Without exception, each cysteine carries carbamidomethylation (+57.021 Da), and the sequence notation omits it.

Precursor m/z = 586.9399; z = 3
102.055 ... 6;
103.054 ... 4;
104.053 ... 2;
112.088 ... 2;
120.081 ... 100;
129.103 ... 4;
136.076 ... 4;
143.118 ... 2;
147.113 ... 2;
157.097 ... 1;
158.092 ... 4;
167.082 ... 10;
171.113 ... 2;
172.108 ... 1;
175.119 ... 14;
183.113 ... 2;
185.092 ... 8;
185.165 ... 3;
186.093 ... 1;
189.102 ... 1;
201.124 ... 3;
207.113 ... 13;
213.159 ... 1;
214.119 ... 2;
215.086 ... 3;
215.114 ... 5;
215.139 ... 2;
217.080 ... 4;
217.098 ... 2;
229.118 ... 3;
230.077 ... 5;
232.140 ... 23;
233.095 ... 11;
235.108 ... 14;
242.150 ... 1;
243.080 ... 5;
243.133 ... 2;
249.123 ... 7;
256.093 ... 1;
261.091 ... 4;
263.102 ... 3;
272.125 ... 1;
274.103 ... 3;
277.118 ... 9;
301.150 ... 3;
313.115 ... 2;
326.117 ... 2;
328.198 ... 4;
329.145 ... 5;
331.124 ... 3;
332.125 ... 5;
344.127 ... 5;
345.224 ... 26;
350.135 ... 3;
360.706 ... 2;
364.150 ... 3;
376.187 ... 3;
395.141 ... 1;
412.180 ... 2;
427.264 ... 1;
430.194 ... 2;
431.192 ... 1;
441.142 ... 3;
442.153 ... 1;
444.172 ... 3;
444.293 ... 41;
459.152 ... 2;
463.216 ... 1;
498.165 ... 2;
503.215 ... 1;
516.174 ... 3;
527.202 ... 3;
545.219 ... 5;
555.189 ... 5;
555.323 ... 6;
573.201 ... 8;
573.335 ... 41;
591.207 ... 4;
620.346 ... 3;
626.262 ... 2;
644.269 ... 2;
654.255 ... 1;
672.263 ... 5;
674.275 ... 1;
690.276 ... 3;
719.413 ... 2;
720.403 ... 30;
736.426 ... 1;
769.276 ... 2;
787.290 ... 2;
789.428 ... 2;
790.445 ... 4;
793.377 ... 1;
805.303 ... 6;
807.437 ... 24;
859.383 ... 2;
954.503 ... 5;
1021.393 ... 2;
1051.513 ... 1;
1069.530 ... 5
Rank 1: EMTDGGVDFSFEVIGR
Estimated probability: 0.99
Elemental formula: C76H115N19O27S | Theoretical neutral mass: 1757.7931 Da | Neutral mass: 1757.798 Da | Stretches of unproven order: E1-M2, T3-G6
Explained peaks:
m/z 120.081: imm F
m/z 573.335: y5
m/z 444.293: y4
m/z 720.403: y6
m/z 345.224: y3
m/z 807.437: y7
m/z 232.140: y2
m/z 235.108: int(FS)
m/z 175.119: y1
m/z 207.113: int(FS-28)
m/z 233.095: a2
m/z 277.118: int(FE)
m/z 573.201: b6-18
m/z 249.123: int(FE-28)
m/z 555.323: y5-18
m/z 102.055: a1
m/z 805.303: b8
m/z 954.503: y8
m/z 230.077: int(DGG)
m/z 332.125: int(DFS-18)
m/z 215.114: y2-17
m/z 329.145: int(DGGV)
m/z 672.263: b7-18
m/z 344.127: b3-18
m/z 1069.530: y9
m/z 243.080: b2-18
m/z 328.198: y3-17
m/z 217.080: int(TD)
m/z 158.092: y1-17
m/z 261.091: b2
m/z 591.207: b6
m/z 129.103: int(GV-28)
m/z 201.124: int(EV-28)
m/z 274.103: int(TDG)
m/z 364.150: int(SFE)
m/z 331.124: int(TDGG)
m/z 690.276: b7
m/z 376.187: int(FEV)
m/z 185.165: int(VI-28)
m/z 516.174: b5-18
m/z 229.118: int(EV)
m/z 350.135: int(DFS)
m/z 263.102: int(DF)
m/z 143.118: int(IG-28)
m/z 214.119: int(GGV)
m/z 217.098: int(FS-18)
m/z 787.290: b8-18
m/z 789.428: y7-18
m/z 104.053: imm M
m/z 1021.393: b10-18
m/z 459.152: b4-18
m/z 171.113: int(IG)
m/z 112.088: imm R-17
m/z 360.706: y6^2
m/z 272.125: int(GVD)
m/z 1051.513: y9-18
m/z 213.159: int(VI)
m/z 427.264: y4-17
m/z 157.097: int(GV)
m/z 256.093: int(TDG-18)
m/z 463.216: int(SFEV)

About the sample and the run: The analysed material came from Homo sapiens. The proteins had been digested by trypsin. How were the ions fragmented? By HCD.